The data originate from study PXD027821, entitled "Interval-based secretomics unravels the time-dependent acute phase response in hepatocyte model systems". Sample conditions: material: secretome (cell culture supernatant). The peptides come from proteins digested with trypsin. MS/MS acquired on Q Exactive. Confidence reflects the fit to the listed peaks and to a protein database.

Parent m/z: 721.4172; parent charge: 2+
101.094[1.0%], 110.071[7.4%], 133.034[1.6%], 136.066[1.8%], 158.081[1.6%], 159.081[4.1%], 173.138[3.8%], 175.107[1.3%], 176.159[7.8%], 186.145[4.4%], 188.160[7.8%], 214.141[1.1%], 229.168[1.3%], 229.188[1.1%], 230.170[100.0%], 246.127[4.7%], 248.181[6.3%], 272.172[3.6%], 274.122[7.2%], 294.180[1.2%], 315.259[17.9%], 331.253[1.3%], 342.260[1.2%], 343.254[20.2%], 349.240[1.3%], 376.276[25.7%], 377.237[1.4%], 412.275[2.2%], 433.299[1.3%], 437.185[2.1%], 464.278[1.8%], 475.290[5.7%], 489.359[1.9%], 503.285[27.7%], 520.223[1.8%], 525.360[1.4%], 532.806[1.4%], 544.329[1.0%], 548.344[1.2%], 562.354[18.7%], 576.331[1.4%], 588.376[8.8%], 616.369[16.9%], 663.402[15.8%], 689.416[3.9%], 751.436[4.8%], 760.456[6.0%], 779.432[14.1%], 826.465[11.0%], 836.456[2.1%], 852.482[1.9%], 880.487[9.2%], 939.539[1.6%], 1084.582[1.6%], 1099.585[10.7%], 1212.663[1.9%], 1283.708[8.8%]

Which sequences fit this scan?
{"[+229.1629]-IC[+57.0215]LYTWK[+229.1629]": "99%"}

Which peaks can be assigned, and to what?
{"376.276": "y1", "562.354": "y2", "663.402": "y3", "826.465": "y4", "1099.585": "y6", "343.254": "b1", "503.285": "b2", "616.369": "b3", "779.432": "b4", "880.487": "b5", "315.259": "a1", "475.290": "a2", "588.376": "a3", "751.436": "a4", "852.482": "a5", "246.127": "internal C[+57.0215]L-CO", "274.122": "internal C[+57.0215]L", "437.185": "internal C[+57.0215]LY", "230.170": "cleaved tag"}

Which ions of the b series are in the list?
b1, b2, b3, b4 and b5.

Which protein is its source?
Elongator complex protein 2 (ELP2, Q6IA86), residues 749 to 755.